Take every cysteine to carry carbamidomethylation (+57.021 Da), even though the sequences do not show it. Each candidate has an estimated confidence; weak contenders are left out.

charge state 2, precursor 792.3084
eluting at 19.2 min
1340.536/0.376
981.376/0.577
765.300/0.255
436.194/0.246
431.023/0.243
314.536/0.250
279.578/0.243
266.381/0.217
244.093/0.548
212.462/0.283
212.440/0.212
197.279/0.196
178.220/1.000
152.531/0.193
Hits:
1) NESSNASEEEACEK - 90%
Backbone bonds with an ion: 4 of 13
From protein: Ran-binding protein 3 (RANBP3, Q9H6Z4)
Ions assigned: 244.093 [b2] | 436.194 [y3] | 765.300 [y6] | 981.376 [y8] | 1340.536 [y12]

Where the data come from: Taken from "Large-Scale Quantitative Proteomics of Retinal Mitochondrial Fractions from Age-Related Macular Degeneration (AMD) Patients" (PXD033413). The sample material stems from Homo sapiens. The sample: material: retinal pigment epithelium, organelle-enriched fraction; clinical group: no AMD (Minnesota Grading System stage 1). Digestion protease: trypsin. The mass spectrometer was Orbitrap Fusion Lumos.